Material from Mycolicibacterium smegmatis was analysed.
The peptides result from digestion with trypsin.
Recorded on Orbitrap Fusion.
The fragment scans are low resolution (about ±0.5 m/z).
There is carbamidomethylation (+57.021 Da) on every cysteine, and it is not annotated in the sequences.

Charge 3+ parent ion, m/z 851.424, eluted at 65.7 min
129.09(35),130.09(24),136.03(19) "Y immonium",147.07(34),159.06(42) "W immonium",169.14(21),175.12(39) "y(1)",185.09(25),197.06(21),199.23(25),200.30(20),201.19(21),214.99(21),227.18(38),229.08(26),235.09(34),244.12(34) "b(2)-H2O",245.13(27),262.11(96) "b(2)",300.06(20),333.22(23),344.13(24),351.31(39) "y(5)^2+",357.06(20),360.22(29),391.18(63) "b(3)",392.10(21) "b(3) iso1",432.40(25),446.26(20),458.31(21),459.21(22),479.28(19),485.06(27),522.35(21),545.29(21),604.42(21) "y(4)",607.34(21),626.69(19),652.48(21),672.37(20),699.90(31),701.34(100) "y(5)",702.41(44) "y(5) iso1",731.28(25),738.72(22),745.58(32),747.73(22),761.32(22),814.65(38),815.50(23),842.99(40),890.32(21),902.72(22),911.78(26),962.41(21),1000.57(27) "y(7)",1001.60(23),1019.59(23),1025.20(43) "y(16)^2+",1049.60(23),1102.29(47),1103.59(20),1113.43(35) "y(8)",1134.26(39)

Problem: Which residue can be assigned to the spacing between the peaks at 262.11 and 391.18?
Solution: Here the gap is 129.07, a match for glutamate (E) with its residue mass of 129.04.

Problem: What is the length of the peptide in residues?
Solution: Length: 20 residues.

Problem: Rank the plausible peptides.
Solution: FNELPEHDKTVELWLPHYER (very strong, 99%)

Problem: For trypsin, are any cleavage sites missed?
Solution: The enzyme failed to cut after K9, giving a count of 1.

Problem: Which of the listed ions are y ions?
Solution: y1, y4, y5, y7, y8 and y16.